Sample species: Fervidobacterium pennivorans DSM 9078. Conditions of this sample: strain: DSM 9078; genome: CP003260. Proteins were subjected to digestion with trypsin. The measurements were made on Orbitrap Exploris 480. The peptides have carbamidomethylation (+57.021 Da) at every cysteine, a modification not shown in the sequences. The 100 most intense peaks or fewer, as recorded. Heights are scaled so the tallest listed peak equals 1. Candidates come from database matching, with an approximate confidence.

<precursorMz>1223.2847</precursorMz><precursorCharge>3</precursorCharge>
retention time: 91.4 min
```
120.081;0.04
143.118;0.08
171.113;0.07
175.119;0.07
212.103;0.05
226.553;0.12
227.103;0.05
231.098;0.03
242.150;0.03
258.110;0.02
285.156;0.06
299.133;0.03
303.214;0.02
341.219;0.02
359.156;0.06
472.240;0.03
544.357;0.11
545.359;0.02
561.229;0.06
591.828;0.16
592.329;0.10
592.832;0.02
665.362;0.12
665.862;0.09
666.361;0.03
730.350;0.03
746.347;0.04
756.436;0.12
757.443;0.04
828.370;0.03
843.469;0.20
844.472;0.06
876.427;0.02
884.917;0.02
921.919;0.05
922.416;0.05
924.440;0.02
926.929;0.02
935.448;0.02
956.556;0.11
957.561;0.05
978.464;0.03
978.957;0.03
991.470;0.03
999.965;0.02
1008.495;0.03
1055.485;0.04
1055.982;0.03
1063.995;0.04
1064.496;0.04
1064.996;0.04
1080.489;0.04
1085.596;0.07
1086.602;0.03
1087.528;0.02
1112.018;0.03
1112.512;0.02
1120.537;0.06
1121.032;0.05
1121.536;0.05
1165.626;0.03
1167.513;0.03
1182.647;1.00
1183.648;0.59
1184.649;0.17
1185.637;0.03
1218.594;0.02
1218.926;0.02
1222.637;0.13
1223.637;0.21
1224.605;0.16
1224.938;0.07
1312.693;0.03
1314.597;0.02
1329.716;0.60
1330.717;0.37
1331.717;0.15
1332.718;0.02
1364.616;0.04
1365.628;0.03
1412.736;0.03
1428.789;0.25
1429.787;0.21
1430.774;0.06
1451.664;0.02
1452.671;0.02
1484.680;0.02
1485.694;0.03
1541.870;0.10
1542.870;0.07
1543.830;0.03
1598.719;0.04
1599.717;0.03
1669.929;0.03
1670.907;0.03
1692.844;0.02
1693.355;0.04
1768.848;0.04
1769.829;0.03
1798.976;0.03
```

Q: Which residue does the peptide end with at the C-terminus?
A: It is arginine (R).

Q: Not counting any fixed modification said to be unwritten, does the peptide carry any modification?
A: The answer is no.

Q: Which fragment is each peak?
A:
| m/z | ion |
|---|---|
| 120.08 | immonium F |
| 143.12 | a2 |
| 171.11 | b2 |
| 175.12 | y1 |
| 212.10 | int(NP) |
| 227.10 | int(PE) |
| 231.10 | int(TE) |
| 242.15 | int(QL) |
| 258.11 | int(EQ) |
| 285.16 | b3 |
| 299.13 | int(PNS) |
| 303.21 | y2 |
| 341.22 | int(QLV) |
| 359.16 | int(TEQ) |
| 472.24 | int(LTEQ) |
| 544.36 | y4 |
| 545.36 | y4 M+1 |
| 561.23 | int(PNSFD) |
| 591.83 | y10^2 |
| 592.33 | y10^2 M+1 |
| 592.83 | y10^2 M+2 |
| 665.36 | y11^2 |
| 665.86 | y11^2 M+1 |
| 666.36 | y11^2 M+2 |
| 730.35 | b7 |
| 756.44 | y6 |
| 757.44 | y6 M+1 |
| 828.37 | b16^2 |
| 843.47 | y7 |
| 844.47 | y7 M+1 |
| 884.92 | b17^2 |
| 926.93 | b18-NH3^2 |
| 935.45 | b18^2 |
| 956.56 | y8 |
| 957.56 | y8 M+1 |
| 999.97 | b19^2 |
| 1055.49 | b20-NH3^2 |
| 1055.98 | b20-NH3^2 M+1 |
| 1064.00 | b20^2 |
| 1064.50 | b20^2 M+1 |
| 1065.00 | b20^2 M+2 |
| 1085.60 | y9 |
| 1086.60 | y9 M+1 |
| 1087.53 | b11 |
| 1112.02 | b21-NH3^2 |
| 1112.51 | b21-NH3^2 M+1 |
| 1120.54 | b21^2 |
| 1121.03 | b21^2 M+1 |
| 1121.54 | b21^2 M+2 |
| 1165.63 | y10-NH3 |
| 1182.65 | y10 |
| 1183.65 | y10 M+1 |
| 1184.65 | y10 M+2 |
| 1312.69 | y11-NH3 |
| 1329.72 | y11 |
| 1330.72 | y11 M+1 |
| 1331.72 | y11 M+2 |
| 1332.72 | y11 M+3 |
| 1364.62 | b13 |
| 1365.63 | b13 M+1 |
| 1428.79 | y12 |
| 1429.79 | y12 M+1 |
| 1451.66 | b14 |
| 1452.67 | b14 M+1 |
| 1541.87 | y13 |
| 1542.87 | y13 M+1 |
| 1598.72 | b15 |
| 1599.72 | b15 M+1 |
| 1669.93 | y14 |
| 1768.85 | b17 |
| 1798.98 | y15 |

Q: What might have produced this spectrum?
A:
#1 GLNPNSFDGKGNYSFGLTEQLVFPEISPDQIKR (99%)